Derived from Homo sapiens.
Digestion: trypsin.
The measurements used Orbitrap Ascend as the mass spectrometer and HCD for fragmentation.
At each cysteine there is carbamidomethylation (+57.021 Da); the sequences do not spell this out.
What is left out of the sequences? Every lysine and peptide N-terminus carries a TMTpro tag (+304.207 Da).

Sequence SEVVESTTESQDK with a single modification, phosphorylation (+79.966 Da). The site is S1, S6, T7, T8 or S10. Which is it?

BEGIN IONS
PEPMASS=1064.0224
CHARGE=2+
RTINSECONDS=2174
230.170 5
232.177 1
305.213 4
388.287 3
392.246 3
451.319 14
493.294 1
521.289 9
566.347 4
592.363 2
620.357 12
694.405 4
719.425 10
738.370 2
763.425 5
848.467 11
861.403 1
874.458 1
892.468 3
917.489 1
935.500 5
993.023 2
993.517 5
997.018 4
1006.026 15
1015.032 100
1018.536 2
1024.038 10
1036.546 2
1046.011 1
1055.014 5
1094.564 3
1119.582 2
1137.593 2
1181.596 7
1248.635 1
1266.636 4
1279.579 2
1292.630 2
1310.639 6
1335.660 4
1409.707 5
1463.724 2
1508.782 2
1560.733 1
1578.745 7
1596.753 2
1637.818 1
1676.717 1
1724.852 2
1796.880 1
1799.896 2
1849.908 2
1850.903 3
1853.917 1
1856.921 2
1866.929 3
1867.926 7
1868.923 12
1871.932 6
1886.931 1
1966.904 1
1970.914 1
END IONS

Assigned site S10: SEVVESTTES(ph)QDK. Evidence: y_4+ at 861.403, b_8+ at 1137.593 and b_9+ at 1266.636. Fits S10. Does not fit T8. Ion evidence (b_7+ at 1036.546, b_8+ at 1137.593 and b_9+ at 1266.636) fits S10, not T7. Agreement with b_6+ at 935.500, b_7+ at 1036.546 and b_9+ at 1266.636 is found for S10 but not for S6.

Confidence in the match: 99%
Fragment ions: 451.319: y_1+ +K | 566.347: y_2+ +D | 694.405: y_3+ +Q | 861.403: y_4+ +S(ph) | 1279.579: y_8+ | 392.246: b_1+ +S | 521.289: b_2+ +E | 620.357: b_3+ +V | 719.425: b_4+ +V | 848.467: b_5+ +E | 935.500: b_6+ +S | 1036.546: b_7+ +T | 1137.593: b_8+ +T | 1266.636: b_9+ +E | 1676.717: b_12+ +S(ph)QD | 763.425: y_4-H3PO4+ | 892.468: y_5-H3PO4+ | 993.517: y_6-H3PO4+ | 1094.564: y_7-H3PO4+ | 1181.596: y_8-H3PO4+ | 1310.639: y_9-H3PO4+ | 1409.707: y_10-H3PO4+ | 1508.782: y_11-H3PO4+ | 1637.818: y_12-H3PO4+ | 917.489: b_6-H2O+ | 1018.536: b_7-H2O+ | 1119.582: b_8-H2O+ | 1248.635: b_9-H2O+ | 1335.660: b_10-H3PO4+ | 1463.724: b_11-H3PO4+ | 1578.745: b_12-H3PO4+ | 493.294: a_2+ | 592.363: a_3+ | 1015.032: p-H3PO4++ | 1055.014: p-H2O++ | 305.213: tag ion